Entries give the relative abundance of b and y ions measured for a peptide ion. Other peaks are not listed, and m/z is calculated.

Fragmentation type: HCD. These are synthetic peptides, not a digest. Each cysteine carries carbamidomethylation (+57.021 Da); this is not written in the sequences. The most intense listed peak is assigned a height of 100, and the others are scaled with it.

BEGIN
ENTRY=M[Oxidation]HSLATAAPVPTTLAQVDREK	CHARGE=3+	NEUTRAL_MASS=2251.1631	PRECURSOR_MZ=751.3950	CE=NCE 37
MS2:
147.1128/5 y1
276.1554/2 y2
285.1016/44 b2
329.1549/2 b6(2+)
364.6734/14 b7(2+)
372.1336/19 b3
400.1920/11 b8(2+)
423.2274/4 y7(2+)
432.2565/36 y3
448.7184/7 b9(2+)
479.7694/1 y8(2+)
485.2177/12 b4
530.2933/6 y9(2+)
547.2834/14 y4
556.2548/22 b5
580.8171/6 y10(2+)
629.3435/42 y11(2+)
646.3519/27 y5
657.3025/15 b6
678.8777/2 y12(2+)
727.4041/3 y13(2+)
728.3396/38 b7
762.9227/1 y14(2+)
774.4105/29 y6
799.3767/85 b8
845.4476/57 y7
896.4294/3 b9
958.5316/23 y8
995.4979/13 b10
1059.5793/28 y9
1160.6270/21 y10
1257.6797/100 y11
1356.7482/7 y12
1453.8009/18 y13
1524.8380/2 y14
END

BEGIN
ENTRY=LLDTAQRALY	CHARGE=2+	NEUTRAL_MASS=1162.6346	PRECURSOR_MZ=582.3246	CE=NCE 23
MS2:
182.0812/34 y1
227.1754/62 b2
295.1652/19 y2
342.2024/22 b3
366.2024/3 y3
399.7271/4 b7(2+)
435.2456/66 b8(2+)
443.2500/10 b4
469.2405/3 y8(2+)
491.7876/62 b9(2+)
514.2871/9 b5
522.3035/13 y4
525.7825/7 y9(2+)
642.3457/4 b6
650.3621/25 y5
721.3992/22 y6
798.4468/6 b7
822.4468/22 y7
869.4839/38 b8
937.4738/100 y8
982.5680/28 b9
1050.5579/9 y9
END

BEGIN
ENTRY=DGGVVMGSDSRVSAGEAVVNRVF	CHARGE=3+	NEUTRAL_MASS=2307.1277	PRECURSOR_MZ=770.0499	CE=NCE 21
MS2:
166.0863/13 y1
230.0771/19 b3
265.1547/6 y2
329.1456/48 b4
428.2140/32 b5
495.7720/2 y9(2+)
535.2987/8 y4
559.2545/17 b6
580.7719/2 b12(2+)
616.2759/2 b7
624.2879/6 b13(2+)
634.3671/19 y5
659.8065/2 b14(2+)
688.3171/5 b15(2+)
703.3079/2 b8
733.4355/12 y6
745.9073/7 y14(2+)
752.8384/12 b16(2+)
788.3570/19 b17(2+)
803.4208/5 y15(2+)
804.4727/12 y7
837.8912/14 b18(2+)
846.9368/8 y16(2+)
875.4476/88 y17(2+)
887.4254/5 b19(2+)
940.9678/87 y18(2+)
990.5020/100 y19(2+)
1022.4974/13 b21(2+)
1061.5739/4 y10
1072.0316/14 b22(2+)
END